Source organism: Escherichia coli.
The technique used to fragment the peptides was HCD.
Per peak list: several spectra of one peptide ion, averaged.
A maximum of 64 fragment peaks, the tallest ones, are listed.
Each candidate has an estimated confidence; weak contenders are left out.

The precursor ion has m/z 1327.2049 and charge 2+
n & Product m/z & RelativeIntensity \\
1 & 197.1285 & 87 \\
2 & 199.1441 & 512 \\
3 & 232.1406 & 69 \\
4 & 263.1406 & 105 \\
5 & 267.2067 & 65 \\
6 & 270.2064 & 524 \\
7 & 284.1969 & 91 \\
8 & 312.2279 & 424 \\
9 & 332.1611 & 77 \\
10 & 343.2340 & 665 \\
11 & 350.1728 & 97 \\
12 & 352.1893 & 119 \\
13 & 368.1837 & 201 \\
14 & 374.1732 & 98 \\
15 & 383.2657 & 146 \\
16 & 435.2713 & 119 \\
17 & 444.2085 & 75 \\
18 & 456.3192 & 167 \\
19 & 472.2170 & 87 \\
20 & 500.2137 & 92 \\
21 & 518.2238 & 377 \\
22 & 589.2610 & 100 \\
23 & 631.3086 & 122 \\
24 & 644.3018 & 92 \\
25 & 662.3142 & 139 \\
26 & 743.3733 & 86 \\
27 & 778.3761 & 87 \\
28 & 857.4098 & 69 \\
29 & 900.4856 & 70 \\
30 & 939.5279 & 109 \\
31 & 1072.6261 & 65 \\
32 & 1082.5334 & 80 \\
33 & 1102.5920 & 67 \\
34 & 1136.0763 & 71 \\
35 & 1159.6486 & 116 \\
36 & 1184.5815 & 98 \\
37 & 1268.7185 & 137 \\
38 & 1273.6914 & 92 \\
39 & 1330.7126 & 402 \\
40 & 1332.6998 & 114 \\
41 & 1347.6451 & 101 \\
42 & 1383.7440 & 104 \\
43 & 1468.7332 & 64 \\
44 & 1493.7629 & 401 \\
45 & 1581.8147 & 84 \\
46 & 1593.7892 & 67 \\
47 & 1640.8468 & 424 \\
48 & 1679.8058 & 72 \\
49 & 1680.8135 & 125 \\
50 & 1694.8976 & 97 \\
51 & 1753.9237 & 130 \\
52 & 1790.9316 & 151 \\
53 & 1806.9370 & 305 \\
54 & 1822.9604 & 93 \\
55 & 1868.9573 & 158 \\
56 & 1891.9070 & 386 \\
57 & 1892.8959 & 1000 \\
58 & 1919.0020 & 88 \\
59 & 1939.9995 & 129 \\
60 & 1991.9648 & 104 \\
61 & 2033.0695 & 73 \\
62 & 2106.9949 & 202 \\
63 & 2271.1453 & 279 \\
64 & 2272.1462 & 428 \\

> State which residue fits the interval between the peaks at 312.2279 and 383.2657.
A residue mass of 71.0371, that of alanine (A), matches the observed gap of 71.0378.

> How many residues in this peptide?
Length: 24 residues.

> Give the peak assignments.
- y3 +PVK, 343.2340
- y4 +L, 456.3192
- y9, 1072.6261
- y10 +S, 1159.6486
- y11 +N, 1273.6914
- y12 +G, 1330.7126
- y13 +Y, 1493.7629
- y14 +F, 1640.8468
- y15 +I, 1753.9237
- y16 +D, 1868.9573
- y17 +A, 1939.9995
- y20 +PSF, 2271.1453
- y20++, 1136.0763
- b2 +VV, 199.1441
- b3 +I, 312.2279
- b4 +A, 383.2657
- b9, 900.4856
- int VIA, 284.1969
- int PSF, 332.1611
- int PSFAD, 518.2238
- int PSFADI, 631.3086
- y20 isotope, 2272.1462

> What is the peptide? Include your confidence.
{"VVIAPSFADIFYGNSFNNQLLPVK": "secure, 99%"}

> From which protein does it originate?
3-isopropylmalate dehydratase small subunit (leuD, P30126), residues 100 to 123.

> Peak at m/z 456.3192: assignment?
Identity of m/z 456.3192: y4 - the last 4 residues (LPVK), charge 1+.

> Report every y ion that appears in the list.
y3, y4, y9, y10, y11, y12, y13, y14, y15, y16, y17 and y20.

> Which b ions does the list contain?
b2, b3, b4 and b9.